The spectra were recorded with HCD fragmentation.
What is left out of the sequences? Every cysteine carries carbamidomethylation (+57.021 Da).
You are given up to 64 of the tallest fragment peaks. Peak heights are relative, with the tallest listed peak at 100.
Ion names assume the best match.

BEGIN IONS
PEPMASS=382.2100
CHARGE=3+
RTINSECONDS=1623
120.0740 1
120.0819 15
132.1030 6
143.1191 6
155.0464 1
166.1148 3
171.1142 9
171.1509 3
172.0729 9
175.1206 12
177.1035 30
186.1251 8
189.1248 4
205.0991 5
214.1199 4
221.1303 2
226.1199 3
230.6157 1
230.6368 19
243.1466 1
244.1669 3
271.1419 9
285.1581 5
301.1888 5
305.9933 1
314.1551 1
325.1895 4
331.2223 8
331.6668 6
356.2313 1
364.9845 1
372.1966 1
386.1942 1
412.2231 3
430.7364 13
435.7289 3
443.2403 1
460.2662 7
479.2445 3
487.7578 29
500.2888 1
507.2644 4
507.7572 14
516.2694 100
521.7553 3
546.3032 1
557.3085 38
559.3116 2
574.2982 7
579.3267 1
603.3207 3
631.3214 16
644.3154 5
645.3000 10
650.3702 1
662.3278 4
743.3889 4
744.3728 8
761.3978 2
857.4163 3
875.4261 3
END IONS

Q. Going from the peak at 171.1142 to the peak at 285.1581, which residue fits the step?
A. The step is 114.0439; asparagine (N) has residue mass 114.0429 and matches it.

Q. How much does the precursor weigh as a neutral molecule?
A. 1143.608 Da, found by subtracting 1.00728 from the m/z and multiplying the difference by 3.

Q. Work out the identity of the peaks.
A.
516.2694,y9++
487.7578,y8++
230.6368,y3++
507.7572,y9-NH3++
430.7364,y7++
175.1206,y1+
645.3000,y5-NH3+
172.0729,internal GN
171.1142,b2+
271.1419,internal GNV
331.2223,y2+
744.3728,y6-NH3+
186.1251,internal NV-CO
460.2662,y3+
143.1191,a2+
331.6668,y5++
644.3154,y5-H2O+
285.1581,b3+
214.1199,internal NV
507.2644,y9-H2O++
743.3889,y6-H2O+
662.3278,y5+
166.1148,y2++
479.2445,y8-NH3++
761.3978,y6+
443.2403,y3-NH3+
372.1966,y6-H2O++

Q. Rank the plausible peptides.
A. LGNVVSDERR
Confidence: 99%
Alternative assignments: none

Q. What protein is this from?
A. N-acetylglucosamine-1-phosphodiester alpha-N-acetylglucosaminidase (NAGPA, Q9UK23), residues 149 to 158.